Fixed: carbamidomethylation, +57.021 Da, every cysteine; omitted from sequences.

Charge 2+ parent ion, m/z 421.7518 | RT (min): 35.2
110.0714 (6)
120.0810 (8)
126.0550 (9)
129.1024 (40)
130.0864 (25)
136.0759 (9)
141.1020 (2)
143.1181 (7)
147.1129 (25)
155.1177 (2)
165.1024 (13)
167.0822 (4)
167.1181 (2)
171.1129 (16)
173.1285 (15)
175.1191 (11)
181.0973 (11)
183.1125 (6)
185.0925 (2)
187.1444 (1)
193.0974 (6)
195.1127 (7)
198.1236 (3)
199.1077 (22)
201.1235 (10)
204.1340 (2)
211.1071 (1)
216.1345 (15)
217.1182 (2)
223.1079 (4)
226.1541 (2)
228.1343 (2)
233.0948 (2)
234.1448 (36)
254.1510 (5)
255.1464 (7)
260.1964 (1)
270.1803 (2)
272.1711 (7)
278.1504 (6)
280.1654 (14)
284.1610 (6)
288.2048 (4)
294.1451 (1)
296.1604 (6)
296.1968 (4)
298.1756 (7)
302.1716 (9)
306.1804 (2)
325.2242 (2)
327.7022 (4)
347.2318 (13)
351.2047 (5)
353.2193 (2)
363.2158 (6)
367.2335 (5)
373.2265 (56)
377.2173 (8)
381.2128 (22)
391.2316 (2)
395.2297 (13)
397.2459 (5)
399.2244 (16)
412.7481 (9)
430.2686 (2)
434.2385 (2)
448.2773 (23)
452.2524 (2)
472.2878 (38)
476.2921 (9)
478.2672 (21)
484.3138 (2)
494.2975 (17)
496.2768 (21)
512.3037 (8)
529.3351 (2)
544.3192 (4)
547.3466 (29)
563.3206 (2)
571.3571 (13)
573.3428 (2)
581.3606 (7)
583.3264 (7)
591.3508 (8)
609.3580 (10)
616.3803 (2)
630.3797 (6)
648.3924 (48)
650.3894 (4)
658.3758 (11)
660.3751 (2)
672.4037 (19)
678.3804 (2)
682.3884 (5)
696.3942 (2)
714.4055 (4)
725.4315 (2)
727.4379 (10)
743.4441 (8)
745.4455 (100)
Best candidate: PPTVTISK
Confidence: secure, 99%
Modified residues: none
Elemental formula: C38H67N9O12
Precursor mass error: -2.2 ppm
Bond coverage: 7 of 7
Protein's organism: Homo sapiens
Precursor neutral mass: 841.489 Da
Annotation: 129.10: y1-H2O; 130.09: y1-NH3; 147.11: y1; 167.12: a2; 171.11: int. PT-CO; 173.13: int. TV-CO; 181.10: int. PT-H2O; 183.11: int. TV-H2O; 195.11: b2; 199.11: int. PT; 201.12: int. TV; 216.13: y2-H2O; 217.12: y2-NH3; 234.14: y2; 278.15: b3-H2O; 280.17: int. PTV-H2O; 284.16: int. TVT-H2O; 296.16: b3; 298.18: int. PTV; 302.17: int. TVT; 347.23: y3; 367.23: a4; 373.23: y7(2+); 377.22: b4-H2O; 395.23: b4; 399.22: int. PTVT; 412.75: parent-H2O(2+); 430.27: y4-H2O; 448.28: y4; 478.27: b5-H2O; 496.28: b5; 529.34: y5-H2O; 547.35: y5; 591.35: b6-H2O; 609.36: b6; 630.38: y6-H2O; 648.39: y6; 678.38: b7-H2O; 696.39: b7; 727.44: y7-H2O; 745.45: y7

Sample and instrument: The origin of the sample is Homo sapiens. Method used for fragmentation: HCD.